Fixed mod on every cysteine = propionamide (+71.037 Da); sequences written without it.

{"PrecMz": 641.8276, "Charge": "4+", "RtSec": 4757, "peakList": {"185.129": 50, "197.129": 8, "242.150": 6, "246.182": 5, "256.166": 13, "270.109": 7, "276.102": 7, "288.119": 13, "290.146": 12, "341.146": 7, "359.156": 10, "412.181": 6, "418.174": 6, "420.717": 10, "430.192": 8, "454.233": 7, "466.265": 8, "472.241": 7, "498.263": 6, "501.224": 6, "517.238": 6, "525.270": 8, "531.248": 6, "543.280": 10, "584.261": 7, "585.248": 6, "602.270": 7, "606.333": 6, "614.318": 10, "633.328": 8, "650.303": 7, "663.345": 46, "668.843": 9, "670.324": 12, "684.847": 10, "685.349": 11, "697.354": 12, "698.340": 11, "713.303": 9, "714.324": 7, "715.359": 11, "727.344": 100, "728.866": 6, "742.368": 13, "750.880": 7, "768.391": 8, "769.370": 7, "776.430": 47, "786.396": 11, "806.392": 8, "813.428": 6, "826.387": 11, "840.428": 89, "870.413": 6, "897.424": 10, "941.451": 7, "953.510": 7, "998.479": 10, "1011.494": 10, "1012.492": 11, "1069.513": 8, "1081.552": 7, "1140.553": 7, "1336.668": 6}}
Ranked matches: {"LAASEAATAITHQAM[+15.9949]QILGGM[+15.9949]GYVK": "secure, 99%"}
Molecular formula: C110H182N30O36S2 | Calculated mass: 2563.2774 Da | Share of listed intensity explained: 71% | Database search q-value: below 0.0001 | From protein: Short-chain specific acyl-CoA dehydrogenase, mitochondrial (ACADS, Q3ZBF6) | Precursor neutral mass: 2563.281 Da | Order taken from the database: L1-A2, S4-E5, I10-Q13, G20-M21, G22-Y23, V24-K25
Annotated peaks: b2 (185.13), internal QI (242.15), y2 (246.18), b3 (256.17), internal ASE-H2O (270.11), internal M[+15.9949]Q (276.10), internal ASE (288.12), internal AASE (359.16), y8++ (420.72), b5-H2O (454.23), y4 (466.27), b5 (472.24), b6-H2O (525.27), b6 (543.28), b7 (614.32), b13++ (633.33), y7-CH4SO (663.35), b14++ (668.84), y6 (670.32), b8-H2O (697.35), b8 (715.36), y7 (727.34), b15++ (742.37), b9-H2O (768.39), y8-CH4SO (776.43), b9 (786.40), b16++ (806.39), y8 (840.43), y9 (953.51), y19++ (1011.49), b22-H2O++ (1069.51), y10 (1081.55), b14 (1336.67)

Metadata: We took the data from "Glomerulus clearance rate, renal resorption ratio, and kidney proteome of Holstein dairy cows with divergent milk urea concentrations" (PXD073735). The sample was taken from Bos taurus. Sample conditions: strain: German Holstein; material: kidney cortex and medulla; medium: total mixed ration, 15% crude protein. Protein digestion was performed with trypsin. Note that the instrument was Q Exactive HF.